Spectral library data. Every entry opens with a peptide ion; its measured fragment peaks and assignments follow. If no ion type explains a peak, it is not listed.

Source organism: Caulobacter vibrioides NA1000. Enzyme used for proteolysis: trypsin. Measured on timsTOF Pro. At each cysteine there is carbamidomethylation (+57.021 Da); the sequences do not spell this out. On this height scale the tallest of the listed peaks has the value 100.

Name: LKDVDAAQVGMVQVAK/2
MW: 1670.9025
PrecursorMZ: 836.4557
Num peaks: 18
357.2164 20 b3+
445.2826 22 y4+
456.2838 14 b4+
544.3491 25 y5+
571.3029 33 b5+
614.3285 14 b12++
642.3461 34 b6+
669.3516 8 b13-H2O++
678.3452 9 b13++
713.3832 54 b7+
732.4066 100 y7+
831.4753 15 y8+
940.5059 17 b9+
941.5023 17 b9+ 13C
959.5237 51 y9+
1030.5629 37 y10+
1101.6129 16 y11+
1216.6343 23 y12+
Assignment confidence: near certain, 99%

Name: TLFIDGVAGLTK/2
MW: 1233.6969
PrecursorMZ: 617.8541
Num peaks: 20
215.1381 17 b2+
233.1667 14 internal LF-CO
261.1616 4 internal LF
344.1961 4 b3-H2O+
361.2462 5 y3+
362.2076 34 b3+
385.2086 3 internal IDGV
418.2687 14 y4+
447.2958 3 a4+
475.2921 3 b4+
489.3021 3 y5+
510.7833 4 y10++
588.3701 3 y6+
590.3181 4 b5+
627.3865 6 y7-H2O+
645.3931 30 y7+
742.4018 4 y8-H2O+
760.4216 100 y8+
873.5065 55 y9+
1020.5718 78 y10+
Assignment confidence: near certain, 99%